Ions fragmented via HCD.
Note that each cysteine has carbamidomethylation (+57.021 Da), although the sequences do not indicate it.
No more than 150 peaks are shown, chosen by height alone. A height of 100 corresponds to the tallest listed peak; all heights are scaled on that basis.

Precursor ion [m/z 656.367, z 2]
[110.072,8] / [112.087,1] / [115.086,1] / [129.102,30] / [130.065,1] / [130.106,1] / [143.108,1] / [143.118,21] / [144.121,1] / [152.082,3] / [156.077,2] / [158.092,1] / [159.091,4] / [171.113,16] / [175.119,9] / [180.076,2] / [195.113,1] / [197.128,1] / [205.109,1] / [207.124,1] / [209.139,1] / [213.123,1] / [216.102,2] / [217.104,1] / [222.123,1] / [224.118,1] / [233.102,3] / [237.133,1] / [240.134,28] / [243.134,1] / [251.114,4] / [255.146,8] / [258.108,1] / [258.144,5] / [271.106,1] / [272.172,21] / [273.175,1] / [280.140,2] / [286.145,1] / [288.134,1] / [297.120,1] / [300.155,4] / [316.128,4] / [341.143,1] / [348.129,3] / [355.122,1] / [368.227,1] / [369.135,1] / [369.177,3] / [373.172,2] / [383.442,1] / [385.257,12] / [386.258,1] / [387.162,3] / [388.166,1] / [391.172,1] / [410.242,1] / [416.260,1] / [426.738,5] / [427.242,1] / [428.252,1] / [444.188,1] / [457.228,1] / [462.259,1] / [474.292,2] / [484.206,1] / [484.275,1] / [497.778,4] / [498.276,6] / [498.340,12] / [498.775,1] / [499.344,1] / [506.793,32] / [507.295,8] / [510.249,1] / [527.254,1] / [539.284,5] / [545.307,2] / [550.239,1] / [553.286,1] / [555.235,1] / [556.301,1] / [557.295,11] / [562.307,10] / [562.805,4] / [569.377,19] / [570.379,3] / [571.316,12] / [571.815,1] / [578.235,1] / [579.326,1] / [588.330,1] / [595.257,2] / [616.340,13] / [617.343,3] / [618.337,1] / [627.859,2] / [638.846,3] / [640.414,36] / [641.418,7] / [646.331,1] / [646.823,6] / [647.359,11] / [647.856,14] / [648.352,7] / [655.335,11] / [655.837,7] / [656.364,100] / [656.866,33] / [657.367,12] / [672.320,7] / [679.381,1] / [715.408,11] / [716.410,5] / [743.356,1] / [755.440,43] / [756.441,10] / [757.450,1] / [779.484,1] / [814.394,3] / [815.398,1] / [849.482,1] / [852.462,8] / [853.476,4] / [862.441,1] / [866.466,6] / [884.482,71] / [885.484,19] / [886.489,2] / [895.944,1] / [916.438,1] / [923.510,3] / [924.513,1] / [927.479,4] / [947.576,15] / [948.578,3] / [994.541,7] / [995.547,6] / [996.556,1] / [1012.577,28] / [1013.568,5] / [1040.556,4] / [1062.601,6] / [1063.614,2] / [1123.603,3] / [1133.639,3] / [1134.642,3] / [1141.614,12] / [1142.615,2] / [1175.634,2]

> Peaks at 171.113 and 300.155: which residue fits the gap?
A residue mass of 129.043, that of glutamate (E), matches the observed gap of 129.042.

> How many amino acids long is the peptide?
Length: 12 residues.

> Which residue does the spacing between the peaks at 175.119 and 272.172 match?
Delta = 97.053; match: proline (P) (residue mass 97.053).

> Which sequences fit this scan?
GLEKEDAALLPR (confidence 99%)

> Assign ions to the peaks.
656.36 is precursor++; 884.48 is y8; 755.44 is y7; 640.41 is y6; 656.87 is precursor++ iso1; 506.79 is y9++; 240.13 is internal EK-H2O; 1012.58 is y9; 272.17 is y2; 143.12 is a2; 885.48 is y8 iso1; 569.38 is y5; 171.11 is b2; 647.86 is precursor-NH3++; 657.37 is precursor++ iso2; 1141.61 is y10; 498.34 is y4; 571.32 is y10++; 385.26 is y3; 647.36 is precursor-H2O++; 557.30 is b5; 756.44 is y7 iso1; 562.31 is y10-H2O++; 175.12 is y1; 255.15 is y2-NH3; 507.30 is y9++ iso1; 641.42 is y6 iso1; 672.32 is b6; 648.35 is precursor-NH3++ iso1; 498.28 is y9-NH3++; 866.47 is y8-H2O; 539.28 is b5-H2O; 258.14 is internal EK; 1040.56 is b10; 927.48 is b9; 300.16 is b3; 562.81 is y10-H2O++ iso1; 814.39 is b8; 570.38 is y5 iso1; 1123.60 is y10-H2O; 627.86 is y11++; 1142.62 is y10 iso1; 886.49 is y8 iso2; 373.17 is internal KED; 571.82 is y10++ iso1; 158.09 is y1-NH3; 743.36 is b7; 410.24 is b4-H2O; 273.18 is y2 iso1; 498.78 is y9-NH3++ iso1; 368.23 is y3-NH3; 757.45 is y7 iso2; 243.13 is internal LE; 815.40 is b8 iso1; 499.34 is y4 iso1; 386.26 is y3 iso1; 112.09 is immonium R-NH3; 428.25 is b4; 258.11 is internal DAA; 144.12 is a2 iso1

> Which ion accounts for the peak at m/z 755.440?
The annotation at m/z 755.440 is y7, which stands for the last 7 residues (DAALLPR), charge 1+.

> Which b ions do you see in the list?
b2, b3, b4, b5, b6, b7, b8, b9 and b10.